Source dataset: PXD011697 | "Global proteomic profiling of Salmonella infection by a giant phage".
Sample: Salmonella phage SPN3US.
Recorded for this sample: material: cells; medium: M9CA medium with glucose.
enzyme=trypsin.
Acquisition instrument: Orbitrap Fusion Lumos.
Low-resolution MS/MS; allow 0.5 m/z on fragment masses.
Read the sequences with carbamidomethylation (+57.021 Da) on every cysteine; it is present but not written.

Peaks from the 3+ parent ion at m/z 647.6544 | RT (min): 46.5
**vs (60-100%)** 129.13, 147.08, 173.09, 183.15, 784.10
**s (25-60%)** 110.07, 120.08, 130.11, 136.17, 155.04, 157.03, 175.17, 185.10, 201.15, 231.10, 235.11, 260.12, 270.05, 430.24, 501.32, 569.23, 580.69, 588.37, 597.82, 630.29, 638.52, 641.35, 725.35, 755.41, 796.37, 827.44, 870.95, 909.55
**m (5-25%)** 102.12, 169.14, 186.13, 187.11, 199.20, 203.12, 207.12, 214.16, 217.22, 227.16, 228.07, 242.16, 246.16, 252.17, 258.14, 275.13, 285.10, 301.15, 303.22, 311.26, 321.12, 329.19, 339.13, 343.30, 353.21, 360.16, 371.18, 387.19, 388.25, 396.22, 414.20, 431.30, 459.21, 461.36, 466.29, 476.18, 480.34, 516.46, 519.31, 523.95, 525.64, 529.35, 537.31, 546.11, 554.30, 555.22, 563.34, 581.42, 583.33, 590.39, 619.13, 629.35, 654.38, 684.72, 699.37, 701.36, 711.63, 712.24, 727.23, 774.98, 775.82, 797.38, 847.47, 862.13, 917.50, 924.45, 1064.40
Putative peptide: EASSGSFDNHLAHSAGLIK (prob. 99%)
Chemical formula: C83H129N25O29
Calculated mass: 1939.9388 Da
Mass error: +1.3 ppm
Intensity explained: 37%
Bonds covered: 13 of 18
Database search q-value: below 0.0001
Residues the ladder does not order: E1-A2, S6-F7, D8-N9, G16-I18
Labelled peaks: 110.07 (H immonium), 120.08 (F immonium), 129.13 (y1-H2O+), 147.08 (y1+), 173.09 (a2+), 201.15 (b2+), 242.16 (y2-H2O+), 260.12 (y2+ or a3+), 270.05 (b3-H2O+), 430.24 (y4+), 501.32 (y5+), 523.95 (y10++), 588.37 (y6+), 638.52 (y12++), 725.35 (y7+), 755.41 (y14++), 784.10 (y15++), 796.37 (y8+), 797.38 (y8+ iso1), 827.44 (y16++), 870.95 (y17++), 909.55 (y9+)